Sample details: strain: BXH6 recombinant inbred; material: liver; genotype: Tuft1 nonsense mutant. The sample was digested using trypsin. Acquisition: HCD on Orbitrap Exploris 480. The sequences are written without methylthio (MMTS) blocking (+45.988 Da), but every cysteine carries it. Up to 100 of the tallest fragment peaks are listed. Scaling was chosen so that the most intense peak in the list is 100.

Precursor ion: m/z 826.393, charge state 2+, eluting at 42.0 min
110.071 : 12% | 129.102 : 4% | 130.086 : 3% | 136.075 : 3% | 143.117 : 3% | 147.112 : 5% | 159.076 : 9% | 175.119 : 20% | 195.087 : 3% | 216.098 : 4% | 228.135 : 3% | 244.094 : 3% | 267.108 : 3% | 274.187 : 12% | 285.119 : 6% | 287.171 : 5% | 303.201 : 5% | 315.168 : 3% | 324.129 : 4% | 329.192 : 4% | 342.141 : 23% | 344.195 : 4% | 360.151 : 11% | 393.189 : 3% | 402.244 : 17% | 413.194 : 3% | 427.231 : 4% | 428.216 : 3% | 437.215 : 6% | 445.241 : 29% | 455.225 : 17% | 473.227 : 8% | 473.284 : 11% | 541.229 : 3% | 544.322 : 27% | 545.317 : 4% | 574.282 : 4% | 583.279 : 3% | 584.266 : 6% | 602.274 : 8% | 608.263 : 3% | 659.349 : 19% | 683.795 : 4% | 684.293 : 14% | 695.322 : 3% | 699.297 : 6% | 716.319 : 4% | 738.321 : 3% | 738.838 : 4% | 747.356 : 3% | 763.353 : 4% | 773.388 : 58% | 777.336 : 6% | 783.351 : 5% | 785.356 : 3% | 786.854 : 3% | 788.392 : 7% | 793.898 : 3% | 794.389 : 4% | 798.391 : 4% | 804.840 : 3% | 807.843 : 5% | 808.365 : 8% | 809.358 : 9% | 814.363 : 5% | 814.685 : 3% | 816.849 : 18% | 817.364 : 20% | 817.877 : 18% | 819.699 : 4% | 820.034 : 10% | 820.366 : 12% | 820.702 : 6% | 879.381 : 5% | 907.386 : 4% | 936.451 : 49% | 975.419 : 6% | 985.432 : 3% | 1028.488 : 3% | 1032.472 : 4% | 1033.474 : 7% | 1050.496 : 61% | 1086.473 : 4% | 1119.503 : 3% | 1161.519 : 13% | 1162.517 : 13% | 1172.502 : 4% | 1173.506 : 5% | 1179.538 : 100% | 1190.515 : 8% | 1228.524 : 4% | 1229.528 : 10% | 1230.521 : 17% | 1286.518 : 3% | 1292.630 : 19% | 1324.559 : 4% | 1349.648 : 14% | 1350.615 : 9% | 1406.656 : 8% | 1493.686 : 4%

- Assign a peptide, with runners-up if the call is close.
  TGSGGIENYNDAAQVR
Conf.: firm

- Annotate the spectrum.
  1179.538 y(10), 1050.496 y(9), 773.388 y(7), 936.451 y(8), 445.241 a(6), 544.322 y(5), 342.141 b(5)-H2O, 175.119 y(1), 1292.630 y(11), 659.349 y(6), 817.877 p-NH3++, 455.225 b(6)-H2O, 402.244 y(3), 1349.648 y(12), 1162.517 y(10)-NH3, 1161.519 y(10)-H2O, 274.187 y(2), 473.284 y(4), 360.151 b(5), 159.076 b(2), 1406.656 y(13), 602.274 b(7), 473.227 b(6), 1033.474 y(9)-NH3, 584.266 b(7)-H2O, 699.297 b(8)-NH3, 285.119 b(4)-H2O, 975.419 b(10)-H2O, 879.381 b(9), 716.319 b(8), 738.838 y(14)-NH3++, 1032.472 y(9)-H2O, 574.282 a(7), 1493.686 y(14), 216.098 EN-CO internal, 136.075 imm Y, 228.135 QV internal, 747.356 y(14)++, 695.322 y(13)-NH3++, 244.094 EN internal, 315.168 SGGI internal

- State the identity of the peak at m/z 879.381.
  The signal at m/z 879.381 corresponds to b(9), namely the first 9 residues (TGSGGIENY), charge 1+.

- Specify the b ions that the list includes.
  b2, b5, b6, b7, b8 and b9.